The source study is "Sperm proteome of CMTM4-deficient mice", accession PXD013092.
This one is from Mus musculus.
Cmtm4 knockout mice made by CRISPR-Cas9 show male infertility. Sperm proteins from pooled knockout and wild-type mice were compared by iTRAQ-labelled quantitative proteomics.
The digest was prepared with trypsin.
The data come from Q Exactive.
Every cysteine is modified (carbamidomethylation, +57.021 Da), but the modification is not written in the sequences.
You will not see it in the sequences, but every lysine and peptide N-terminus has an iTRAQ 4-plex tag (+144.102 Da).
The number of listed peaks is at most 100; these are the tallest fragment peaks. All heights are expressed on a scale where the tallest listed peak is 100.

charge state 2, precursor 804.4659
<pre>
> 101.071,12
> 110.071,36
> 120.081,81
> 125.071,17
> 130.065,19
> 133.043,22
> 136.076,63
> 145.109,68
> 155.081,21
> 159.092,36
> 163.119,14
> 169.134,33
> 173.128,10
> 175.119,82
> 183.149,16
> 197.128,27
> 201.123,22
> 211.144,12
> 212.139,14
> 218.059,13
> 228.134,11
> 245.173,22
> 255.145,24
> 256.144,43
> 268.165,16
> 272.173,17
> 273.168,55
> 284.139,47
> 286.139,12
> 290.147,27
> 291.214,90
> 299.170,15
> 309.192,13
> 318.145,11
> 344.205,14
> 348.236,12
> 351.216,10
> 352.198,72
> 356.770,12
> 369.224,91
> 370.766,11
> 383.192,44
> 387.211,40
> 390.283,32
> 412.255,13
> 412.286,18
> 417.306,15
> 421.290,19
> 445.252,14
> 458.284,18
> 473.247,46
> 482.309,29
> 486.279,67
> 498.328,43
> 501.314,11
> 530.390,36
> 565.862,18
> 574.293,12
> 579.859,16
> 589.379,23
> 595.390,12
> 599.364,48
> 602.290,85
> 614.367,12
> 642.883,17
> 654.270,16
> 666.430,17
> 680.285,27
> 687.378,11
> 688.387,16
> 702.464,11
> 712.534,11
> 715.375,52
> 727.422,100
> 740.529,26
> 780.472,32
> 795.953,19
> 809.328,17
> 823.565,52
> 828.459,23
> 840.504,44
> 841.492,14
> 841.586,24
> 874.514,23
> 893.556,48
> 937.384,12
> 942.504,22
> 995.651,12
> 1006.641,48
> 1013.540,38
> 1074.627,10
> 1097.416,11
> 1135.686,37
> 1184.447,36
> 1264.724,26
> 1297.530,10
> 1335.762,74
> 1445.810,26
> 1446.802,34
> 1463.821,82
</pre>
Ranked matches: {"QAEEILNAILPPR": "high"}
Calculated mass: 1606.9164 Da; Matched intensity: 38%; Cleavages seen: 12 of 12; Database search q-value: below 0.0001; Organism: Mus musculus; Observed mass: 1606.917 Da
Peak annotations: {"101.07": "immonium Q", "145.11": "tag ion", "175.12": "y1", "245.17": "a1", "255.15": "y2-NH3", "272.17": "y2", "273.17": "b1", "299.17": "int(LNA)", "344.21": "b2", "351.22": "y3-H2O", "352.20": "y3-NH3", "369.22": "y3", "412.26": "int(ILNA)", "445.25": "a3", "473.25": "b3", "482.31": "y4", "574.29": "a4", "595.39": "y5", "602.29": "b4", "666.43": "y6", "687.38": "a5", "715.38": "b5", "780.47": "y7", "795.95": "prec-NH3++", "828.46": "b6", "893.56": "y8", "942.50": "b7", "1006.64": "y9", "1013.54": "b8", "1135.69": "y10", "1264.72": "y11", "1335.76": "y12"}